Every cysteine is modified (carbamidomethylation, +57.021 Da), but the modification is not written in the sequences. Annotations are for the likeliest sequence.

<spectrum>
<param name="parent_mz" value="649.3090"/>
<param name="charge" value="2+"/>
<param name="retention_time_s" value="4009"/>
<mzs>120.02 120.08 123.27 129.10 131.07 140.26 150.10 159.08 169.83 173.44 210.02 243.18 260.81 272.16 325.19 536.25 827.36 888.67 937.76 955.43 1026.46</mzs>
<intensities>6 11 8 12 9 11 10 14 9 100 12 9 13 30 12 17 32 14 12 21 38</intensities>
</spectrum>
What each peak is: 536.25 is y4, 827.36 is y6, 955.43 is y7, 1026.46 is y8, 159.08 is b2, 272.16 is b3, 129.10 is y1-18, 325.19 is b4-18
Assignment: SALAQYQEMEK (prob. 99%)
Mods: none; Molecular formula: C55H88N14O20S; Calculated mass: 1296.6020 Da; Mass error: +1.1 ppm; From protein: BBSome complex member BBS4 (Bbs4, Q8C1Z7); Observed mass: 1296.603 Da; Stretches of unproven order: S1-A2, Y6-Q7, E8-K11

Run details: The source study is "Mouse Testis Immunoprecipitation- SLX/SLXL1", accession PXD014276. This one is from Mus musculus. Digestion of the proteins employed trypsin. Fragmentation was done with HCD.